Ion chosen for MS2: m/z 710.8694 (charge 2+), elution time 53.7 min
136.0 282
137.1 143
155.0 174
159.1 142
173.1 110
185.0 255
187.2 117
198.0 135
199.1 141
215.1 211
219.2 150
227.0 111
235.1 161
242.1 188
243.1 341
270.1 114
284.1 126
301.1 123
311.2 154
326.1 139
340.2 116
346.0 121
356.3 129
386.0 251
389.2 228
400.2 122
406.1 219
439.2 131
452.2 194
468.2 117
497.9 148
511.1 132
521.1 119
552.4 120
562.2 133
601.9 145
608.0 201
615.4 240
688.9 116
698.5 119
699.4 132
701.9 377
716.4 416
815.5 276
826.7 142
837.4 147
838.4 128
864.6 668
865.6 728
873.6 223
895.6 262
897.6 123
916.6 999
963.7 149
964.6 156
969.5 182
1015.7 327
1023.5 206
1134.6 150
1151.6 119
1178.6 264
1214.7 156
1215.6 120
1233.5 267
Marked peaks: y1 (185.0); y3 (389.2); y5 (615.4); y6 (716.4); y7 (815.5); y8 (916.6); y9 (1015.7); y10 (1178.6); b2 (243.1); b3 (406.1); y6-NH3 (699.4); a2 (215.1); parent-H2O^2+ (701.9); imm. Y (136.0)
Sequences that fit: {"IEYVTVTPEGFR[+10.0083]": 0.99}
Modifications: a heavy SILAC label on R12
Elemental formula: C59[13C]6H99N11[15N]4O20
Matched intensity: 35%
Cleavages seen: 8 of 11
From protein: Transcription elongation factor SPT6 (SUPT6H, Q7KZ85)
Protein positions: 1484-1495
Protein's organism: Homo sapiens
Precursor neutral mass: 1419.724 Da

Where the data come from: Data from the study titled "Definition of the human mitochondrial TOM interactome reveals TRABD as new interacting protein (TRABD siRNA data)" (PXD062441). Origin (species): Homo sapiens. Experimental condition: strain: HEK293 Flp-In T-REx; material: whole cell lysate; medium: SILAC DMEM high glucose with 10% dialyzed FBS; time: 72 h after siRNA transfection; silac mix: TRABD siRNA versus non-targeting siRNA. The protein sample was treated with trypsin for digestion. MS instrument: Orbitrap Ascend | fragmentation: HCD. Fragment m/z values are accurate only to about 0.5.